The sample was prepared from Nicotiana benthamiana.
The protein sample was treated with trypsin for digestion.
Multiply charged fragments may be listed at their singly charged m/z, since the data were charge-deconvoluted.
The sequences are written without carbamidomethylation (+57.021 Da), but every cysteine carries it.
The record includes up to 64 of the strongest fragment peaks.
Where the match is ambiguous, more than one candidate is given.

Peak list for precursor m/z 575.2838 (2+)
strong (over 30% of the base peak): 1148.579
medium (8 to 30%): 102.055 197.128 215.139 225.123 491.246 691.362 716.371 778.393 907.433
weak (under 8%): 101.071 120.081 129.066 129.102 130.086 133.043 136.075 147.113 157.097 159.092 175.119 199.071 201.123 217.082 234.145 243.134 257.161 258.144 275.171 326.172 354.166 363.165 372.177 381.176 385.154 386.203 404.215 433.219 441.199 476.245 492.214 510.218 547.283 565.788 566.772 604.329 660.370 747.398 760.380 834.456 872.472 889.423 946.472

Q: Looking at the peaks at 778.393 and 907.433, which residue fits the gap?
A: For a gap of 129.040, the match is glutamate (E), with residue mass 129.043.

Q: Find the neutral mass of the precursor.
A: 1148.553 Da = 2 × (m/z − 1.00728).

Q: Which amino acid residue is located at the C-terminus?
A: Lysine, symbol K.

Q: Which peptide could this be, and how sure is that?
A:
- ELESSLSEQK (confident)

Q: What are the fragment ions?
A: a2 215.139, y8 907.433, y7 778.393, y4 491.246, y6 691.362, b2-H2O 225.123, a1 102.055, b2 243.134, y5 604.329, y8-H2O 889.423, b3-H2O 354.166, y1 147.113, y1-H2O 129.102, y2-NH3 258.144, y2 275.171, y3 404.215, int(ES-H2O) 199.071, y3-H2O 386.203, prec-NH3++ 566.772, y1-NH3 130.086, int(ES) 217.082, int(SL) 201.123, b3 372.177, y2-H2O 257.161, y7-H2O 760.380, b4-H2O 441.199, imm. Q 101.071

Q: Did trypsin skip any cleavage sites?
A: Missed sites: 0.

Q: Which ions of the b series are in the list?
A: b2 and b3.